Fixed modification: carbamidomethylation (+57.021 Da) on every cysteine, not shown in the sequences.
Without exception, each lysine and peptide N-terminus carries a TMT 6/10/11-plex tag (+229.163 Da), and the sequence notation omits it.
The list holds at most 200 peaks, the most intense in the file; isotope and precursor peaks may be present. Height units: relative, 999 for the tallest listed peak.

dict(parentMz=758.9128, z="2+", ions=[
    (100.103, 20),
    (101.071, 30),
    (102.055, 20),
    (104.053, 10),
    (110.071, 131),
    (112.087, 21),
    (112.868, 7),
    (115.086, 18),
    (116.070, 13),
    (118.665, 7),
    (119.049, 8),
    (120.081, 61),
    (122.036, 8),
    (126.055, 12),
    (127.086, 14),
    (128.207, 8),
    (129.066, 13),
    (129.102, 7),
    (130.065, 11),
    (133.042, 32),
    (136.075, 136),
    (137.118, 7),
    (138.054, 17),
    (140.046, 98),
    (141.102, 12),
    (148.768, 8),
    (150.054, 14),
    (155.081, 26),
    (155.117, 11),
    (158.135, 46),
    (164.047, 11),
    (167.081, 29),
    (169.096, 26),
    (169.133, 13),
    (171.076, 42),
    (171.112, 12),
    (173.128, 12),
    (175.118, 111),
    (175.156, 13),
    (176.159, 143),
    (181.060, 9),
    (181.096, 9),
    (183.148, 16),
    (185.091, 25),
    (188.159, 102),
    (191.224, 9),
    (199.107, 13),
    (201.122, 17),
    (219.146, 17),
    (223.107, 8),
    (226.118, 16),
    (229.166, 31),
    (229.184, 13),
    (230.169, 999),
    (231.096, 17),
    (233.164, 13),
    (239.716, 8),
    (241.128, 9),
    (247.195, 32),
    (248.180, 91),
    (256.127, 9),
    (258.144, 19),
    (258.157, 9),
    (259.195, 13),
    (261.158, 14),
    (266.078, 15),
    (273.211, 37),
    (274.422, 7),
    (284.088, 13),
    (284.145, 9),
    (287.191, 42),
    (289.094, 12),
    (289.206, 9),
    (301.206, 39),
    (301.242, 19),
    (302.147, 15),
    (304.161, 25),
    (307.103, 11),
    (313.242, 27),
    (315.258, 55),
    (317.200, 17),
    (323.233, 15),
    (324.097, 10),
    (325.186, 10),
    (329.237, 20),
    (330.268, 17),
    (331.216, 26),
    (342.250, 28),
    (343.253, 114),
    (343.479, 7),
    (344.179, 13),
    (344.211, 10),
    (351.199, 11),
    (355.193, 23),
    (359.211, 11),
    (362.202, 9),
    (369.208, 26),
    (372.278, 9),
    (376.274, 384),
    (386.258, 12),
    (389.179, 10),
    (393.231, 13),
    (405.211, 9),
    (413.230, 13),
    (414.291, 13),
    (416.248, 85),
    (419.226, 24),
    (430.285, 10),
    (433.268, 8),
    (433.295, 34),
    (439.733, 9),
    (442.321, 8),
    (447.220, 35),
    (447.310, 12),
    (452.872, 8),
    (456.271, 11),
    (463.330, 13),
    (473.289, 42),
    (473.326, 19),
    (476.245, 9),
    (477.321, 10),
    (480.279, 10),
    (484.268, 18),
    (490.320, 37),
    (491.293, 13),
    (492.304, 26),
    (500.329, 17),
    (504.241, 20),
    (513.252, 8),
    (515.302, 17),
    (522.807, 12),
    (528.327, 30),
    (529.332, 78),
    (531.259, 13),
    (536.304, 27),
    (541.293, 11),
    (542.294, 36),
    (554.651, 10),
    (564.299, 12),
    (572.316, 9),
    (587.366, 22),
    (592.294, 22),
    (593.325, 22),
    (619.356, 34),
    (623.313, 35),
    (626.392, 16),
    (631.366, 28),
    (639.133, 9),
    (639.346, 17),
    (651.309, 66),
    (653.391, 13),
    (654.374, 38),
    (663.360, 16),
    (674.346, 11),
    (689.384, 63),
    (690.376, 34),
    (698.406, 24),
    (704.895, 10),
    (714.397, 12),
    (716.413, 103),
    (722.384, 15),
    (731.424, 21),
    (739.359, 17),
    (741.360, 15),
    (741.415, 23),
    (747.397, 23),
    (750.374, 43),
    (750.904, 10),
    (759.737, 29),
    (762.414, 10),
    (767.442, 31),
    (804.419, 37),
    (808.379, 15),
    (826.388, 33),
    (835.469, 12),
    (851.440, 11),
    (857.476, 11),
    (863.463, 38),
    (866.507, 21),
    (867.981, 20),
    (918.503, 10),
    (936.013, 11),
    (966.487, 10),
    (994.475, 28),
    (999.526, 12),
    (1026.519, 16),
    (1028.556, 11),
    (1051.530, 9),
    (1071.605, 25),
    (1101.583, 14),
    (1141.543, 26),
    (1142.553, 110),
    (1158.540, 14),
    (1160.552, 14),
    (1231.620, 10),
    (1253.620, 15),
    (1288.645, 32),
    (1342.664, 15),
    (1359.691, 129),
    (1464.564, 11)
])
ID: GCGFVLYDK, 99%
Calculated mass: 1515.8161 Da | Precursor error: -3.3 ppm | Matched intensity: 35% | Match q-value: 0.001 | Taxon: Nematostella vectensis | Observed mass: 1515.811 Da | Order taken from the database: none
Ions assigned: y1 +K = 376.274, y2 +D = 491.293, y3 +Y = 654.374, y4 +L = 767.442, y5 +V = 866.507, b1 +G = 287.191, b2 +C = 447.220, b3 +G = 504.241, b4 +F = 651.309, b5 +V = 750.374, b6 +L = 863.463, b7 +Y = 1026.519, b8 +D = 1141.543, y2-H2O = 473.289, a1 = 259.195, a2 = 419.226, a3 = 476.245, a4 = 623.313, a5 = 722.384, a6 = 835.469, F immonium = 120.081, C(cam) immonium = 133.042, Y immonium = 136.075, whole tag = 230.169

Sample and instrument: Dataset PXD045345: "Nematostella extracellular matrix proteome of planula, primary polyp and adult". Sample: Nematostella vectensis. The study defines the extracellular matrix proteome (matrisome) of the sea anemone Nematostella vectensis and how it changes across life stages. Decellularized mesoglea from planula larvae (3 dpf), primary polyps (10 dpf) and adults was analysed in biological triplicates by TMT9plex quantitative proteomics with high pH fractionation. Recorded for this sample: material: decellularized mesoglea (extracellular matrix). Cleaved with trypsin. MS/MS acquired on Q Exactive.